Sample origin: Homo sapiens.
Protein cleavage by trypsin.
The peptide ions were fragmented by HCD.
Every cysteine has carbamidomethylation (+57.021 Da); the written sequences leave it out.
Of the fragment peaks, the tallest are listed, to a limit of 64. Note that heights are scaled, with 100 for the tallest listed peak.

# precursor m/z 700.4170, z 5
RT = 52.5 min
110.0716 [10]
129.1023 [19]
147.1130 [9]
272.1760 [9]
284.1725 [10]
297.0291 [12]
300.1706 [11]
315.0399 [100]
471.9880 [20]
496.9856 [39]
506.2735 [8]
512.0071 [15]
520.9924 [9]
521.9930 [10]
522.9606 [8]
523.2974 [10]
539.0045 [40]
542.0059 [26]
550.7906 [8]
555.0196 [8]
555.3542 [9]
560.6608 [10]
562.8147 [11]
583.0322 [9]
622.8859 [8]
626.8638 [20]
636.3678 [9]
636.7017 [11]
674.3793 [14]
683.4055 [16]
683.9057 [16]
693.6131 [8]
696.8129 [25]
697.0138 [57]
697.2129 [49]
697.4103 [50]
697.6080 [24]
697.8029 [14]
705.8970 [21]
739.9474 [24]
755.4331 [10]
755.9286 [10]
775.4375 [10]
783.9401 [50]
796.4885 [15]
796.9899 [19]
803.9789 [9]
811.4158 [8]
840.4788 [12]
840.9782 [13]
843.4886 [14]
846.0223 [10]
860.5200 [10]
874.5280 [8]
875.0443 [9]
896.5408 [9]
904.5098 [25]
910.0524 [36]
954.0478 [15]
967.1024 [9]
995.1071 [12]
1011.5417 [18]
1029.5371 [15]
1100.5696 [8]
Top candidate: [Acetyl]-MNPRKKVDLKLIIVGAIGVGKTSLLHQYVHK, almost certain
Intensity explained: 60%; Backbone bonds with an ion: 15 of 30
Matched peaks:
ion	m/z
immonium H	110.0716
y1-H2O	129.1023
y1	147.1130
y2	284.1725
b8^2+	506.2735
y14^3+	522.9606
y14^3+ isotope	523.2974
y15^3+	560.6608
b9^2+	562.8147
b10^2+	626.8638
y18^3+	636.3678
y18^3+ isotope	636.7017
b11^2+	683.4055
b11^2+ isotope	683.9057
prec-H2O^5+	696.8129
prec-NH3^5+	697.0138
prec-NH3^5+ isotope	697.2129
prec-NH3^5+ 2nd isotope	697.4103
prec-NH3^5+ 3rd isotope	697.6080
y12^2+	705.8970
b12^2+	739.9474
y13^2+	755.4331
y13^2+ isotope	755.9286
y14^2+	783.9401
b13^2+	796.4885
b13^2+ isotope	796.9899
y6	811.4158
y15^2+	840.4788
y15^2+ isotope	840.9782
b14^2+	846.0223
b15^2+	874.5280
b25^3+	896.5408
y17^2+	904.5098
b16^2+	910.0524
y18^2+	954.0478
b18^2+	995.1071
b8	1011.5417